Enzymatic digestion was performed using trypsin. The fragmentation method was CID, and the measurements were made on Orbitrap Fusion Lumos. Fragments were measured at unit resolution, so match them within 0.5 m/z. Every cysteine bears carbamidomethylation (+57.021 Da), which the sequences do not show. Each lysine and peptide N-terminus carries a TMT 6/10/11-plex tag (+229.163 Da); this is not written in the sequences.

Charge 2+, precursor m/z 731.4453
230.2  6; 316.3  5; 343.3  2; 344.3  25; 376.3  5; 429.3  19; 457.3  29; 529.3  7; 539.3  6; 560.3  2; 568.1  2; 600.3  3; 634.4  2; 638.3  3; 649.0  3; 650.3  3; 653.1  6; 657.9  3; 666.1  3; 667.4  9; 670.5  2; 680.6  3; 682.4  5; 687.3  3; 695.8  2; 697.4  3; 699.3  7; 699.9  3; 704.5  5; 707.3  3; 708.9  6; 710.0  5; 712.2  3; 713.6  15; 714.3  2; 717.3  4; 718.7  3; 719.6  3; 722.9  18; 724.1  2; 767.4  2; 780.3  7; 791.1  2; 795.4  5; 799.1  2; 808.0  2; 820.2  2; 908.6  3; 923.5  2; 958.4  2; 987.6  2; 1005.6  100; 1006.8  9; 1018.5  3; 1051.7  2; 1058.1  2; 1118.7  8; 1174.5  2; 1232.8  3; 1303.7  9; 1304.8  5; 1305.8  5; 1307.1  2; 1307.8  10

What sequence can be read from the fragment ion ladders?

With m/z 731.4453 and charge 2+, the precursor has a neutral mass of 1460.876 Da.

y series (read from the C-terminus; start 19.018, water plus a proton):
y1 376.3: +357.3 = K(+229.16)
y2 539.3: +163.0 = Y
y3 667.4: +128.1 = Q
y5 908.6: +241.2 = perhaps L/I + Q (order unknown)
y6 1005.6: +97.0 = P
y7 1118.7: +113.1 = L/I
The last y ion falls 343.2 short of MH+, which corresponds to N with the terminal +229.16

Series: b; read from: N-terminus; start: a proton (1.007):
b1 344.3: +343.3 = N with the terminal +229.16
b2 457.3: +113.0 = L/I
b4 682.4: +225.1 = perhaps P + Q (order unknown)
b5 795.4: +113.0 = L/I
b6 923.5: +128.1 = Q
MH+ minus water minus the last b ion: 520.4 = perhaps K(+229.16) + Y (order unknown)

The complement of y 908.6 lies 128.1 from b 682.4: Q

NIPQIQYK is the matched peptide, and its calculated mass is 1460.876 Da. The masses do not tell L from I, so that choice is not read from the ladders.

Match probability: 99%
Peaks accounted for:
316.3 → a1
344.3 → b1
376.3 → y1
429.3 → a2
457.3 → b2
539.3 → y2
650.3 → y3-NH3
667.4 → y3
682.4 → b4
795.4 → b5
908.6 → y5
923.5 → b6
1005.6 → y6
1006.8 → y6 iso1
1118.7 → y7